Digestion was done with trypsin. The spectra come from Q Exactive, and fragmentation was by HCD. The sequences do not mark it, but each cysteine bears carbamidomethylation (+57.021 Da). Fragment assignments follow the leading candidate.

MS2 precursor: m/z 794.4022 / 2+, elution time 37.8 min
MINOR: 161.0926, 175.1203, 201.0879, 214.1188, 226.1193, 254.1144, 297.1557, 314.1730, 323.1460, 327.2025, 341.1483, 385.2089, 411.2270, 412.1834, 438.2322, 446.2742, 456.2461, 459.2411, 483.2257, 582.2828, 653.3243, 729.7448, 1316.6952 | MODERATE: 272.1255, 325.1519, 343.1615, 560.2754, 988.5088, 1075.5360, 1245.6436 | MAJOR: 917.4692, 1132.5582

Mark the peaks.
175.1203: y1
446.2742: y4
917.4692: y9
459.2411: y9²⁺
988.5088: y10
1075.5360: y11
1132.5582: y12
1245.6436: y13
1316.6952: y14
201.0879: b2
272.1255: b3
343.1615: b4
456.2461: b5
254.1144: b3-H2O
325.1519: b4-H2O
438.2322: b5-H2O
582.2828: b7-H2O
653.3243: b8-H2O
214.1188: int AAA
327.2025: int AAAL

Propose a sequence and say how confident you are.
EAAALGSAPSATDTVAR - high